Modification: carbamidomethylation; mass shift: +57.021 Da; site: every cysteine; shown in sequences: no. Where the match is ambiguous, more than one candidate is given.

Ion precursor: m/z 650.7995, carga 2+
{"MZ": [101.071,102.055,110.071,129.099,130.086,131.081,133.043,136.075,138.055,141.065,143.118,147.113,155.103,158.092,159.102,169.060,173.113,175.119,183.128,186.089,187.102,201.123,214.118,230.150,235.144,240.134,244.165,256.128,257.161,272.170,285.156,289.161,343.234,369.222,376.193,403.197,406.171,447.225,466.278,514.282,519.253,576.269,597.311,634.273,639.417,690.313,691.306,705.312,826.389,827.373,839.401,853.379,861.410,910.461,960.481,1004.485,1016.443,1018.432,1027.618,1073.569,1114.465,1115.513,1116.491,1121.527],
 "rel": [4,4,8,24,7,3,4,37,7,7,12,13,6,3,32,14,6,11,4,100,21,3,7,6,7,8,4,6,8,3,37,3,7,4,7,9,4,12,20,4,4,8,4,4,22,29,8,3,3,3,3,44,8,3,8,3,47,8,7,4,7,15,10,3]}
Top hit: ANVYYNEASGGR (secure, 99%)
Modified residues: none | Calculated mass: 1299.5844 Da | Mass error: +0.1 ppm | Share of listed intensity explained: 52% | Bond coverage: 9 of 11 | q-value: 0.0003 | Source protein: Tubulin beta chain (GSMUA_264330.1, A0A804J3I9) | Location: 47-58 | Residues the ladder does not order: A1-N2
Annotated peaks:
ion	m/z
imm(E)	102.055
imm(Y)	136.075
a2	158.092
b2-NH3	169.060
y1	175.119
b2	186.089
int(NV)	214.118
a3	257.161
b3	285.156
y3	289.161
y4	376.193
y5	447.225
y6	576.269
y7	690.313
y8	853.379
y9	1016.443
y10	1115.513

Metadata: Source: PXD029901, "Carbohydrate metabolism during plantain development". The specimen is from Musa AAB Group. Proteins were digested with trypsin. Mass spectrometer: Q Exactive.